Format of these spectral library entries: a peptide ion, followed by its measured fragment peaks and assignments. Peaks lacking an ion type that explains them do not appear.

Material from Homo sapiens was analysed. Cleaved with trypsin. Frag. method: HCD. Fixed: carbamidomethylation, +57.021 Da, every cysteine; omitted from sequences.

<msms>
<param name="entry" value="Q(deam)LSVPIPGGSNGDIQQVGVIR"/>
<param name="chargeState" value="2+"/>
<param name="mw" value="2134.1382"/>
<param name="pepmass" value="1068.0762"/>
<mz>175.119 183.149 211.144 243.134 288.203 312.155 330.165 365.219 397.246 401.239 411.223 429.234 444.293 508.277 526.287 543.361 611.375 621.360 639.370 671.423 740.384 748.893 749.394 799.478 844.954 853.961 854.462 903.504 912.565 947.016 1059.074 1059.568 1060.078 1084.609 1336.685 1342.715 1496.781 1497.783 1706.912 1707.914</mz>
<intensity>469 1011 167 406 362 1488 723 424 141 421 3083 1361 1486 1143 573 327 161 1773 1789 201 359 6090 6259 436 172 7879 10000 643 343 186 190 722 1123 162 183 195 6987 7145 2338 3129</intensity>
<ann>"y1" "internal PI-CO" "internal PI" "b2" "y2" "b3-H2O" "b3" "internal PIPG" "internal LSVP" "a4" "b4-H2O" "b4" "y4" "b5-H2O" "b5" "y5" "a6" "b6-H2O" "b6" "y6" "y15-NH3^2" "y15^2" "y15^2+i" "y7" "y17-H2O^2" "y17^2" "y17^2+i" "y18^2" "y8" "y19^2" "parent-H2O^2" "parent-NH3^2" "parent-NH3^2+i" "y10" "b14" "y13" "y15" "y15+i" "y17" "y17+i"</ann>
</msms>
Est. probability: 99%

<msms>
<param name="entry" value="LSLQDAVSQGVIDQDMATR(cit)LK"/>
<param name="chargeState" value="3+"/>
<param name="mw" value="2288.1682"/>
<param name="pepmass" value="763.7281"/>
<mz>101.071 129.102 130.086 147.113 173.128 183.113 185.165 201.123 213.159 216.098 229.118 242.150 244.092 260.196 273.119 286.139 296.196 357.177 359.119 372.188 417.281 442.265 501.301 518.329 557.292 589.367 596.303 628.334 709.389 720.407 727.398 818.405 835.433 946.468 963.492 981.500 982.490 999.509 1061.493 1078.519 1098.580 1174.578 1191.604</mz>
<intensity>3617 4440 2490 4193 2641 1924 3666 5204 2577 6130 3068 2568 6098 5804 5427 2325 3245 2470 4163 3576 3098 2175 1957 5728 2018 6978 3516 3478 2450 6288 5571 1931 7446 4171 4386 2584 2342 9516 6152 10000 2061 4644 6076</intensity>
<ann>"imm(Q)" "y1-H2O" "y1-NH3" "y1" "a2" "b2-H2O" "internal VI-CO" "b2" "internal VI" "internal SQ" "internal ID" "internal LQ" "internal QD" "y2" "internal SQG" "internal DAV" "b3-H2O" "internal LQD" "internal DQD" "internal VSQG" "y3" "b4" "y4-NH3" "y4" "b5" "y5" "y10^2" "b6" "b7-H2O" "y6" "b7" "y7-NH3" "y7" "y8-NH3" "y8" "b10-H2O" "b10-NH3" "b10" "y9-NH3" "y9" "b11" "y10-NH3" "y10"</ann>
</msms>
Est. probability: 99%

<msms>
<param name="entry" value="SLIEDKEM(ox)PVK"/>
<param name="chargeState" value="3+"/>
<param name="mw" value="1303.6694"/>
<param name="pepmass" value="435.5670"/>
<mz>129.103 130.087 147.114 173.130 201.125 343.236 358.164 374.209 399.725 426.273 431.724 464.245 487.240 490.272 496.246 520.788 552.787 555.316 619.315 683.412 747.410 798.438 862.442 927.485 973.477 991.488</mz>
<intensity>1956 853 1362 10000 2027 861 244 470 326 220 1363 413 2599 377 1226 1696 3267 333 587 273 404 1178 1279 556 196 726</intensity>
<ann>"y1-H2O" "y1-NH3" "y1" "a2" "b2" "y3" "internal IED" "y6^2" "y7-CH4SO^2" "y4-CH4SO" "y7^2" "y8-CH4SO^2" "y8-H2O^2" "y4" "y8^2" "y9-CH4SO^2" "y9^2" "y5-CH4SO" "y5" "y6-CH4SO" "y6" "y7-CH4SO" "y7" "y8-CH4SO" "y8-H2O" "y8"</ann>
</msms>
Est. probability: 99%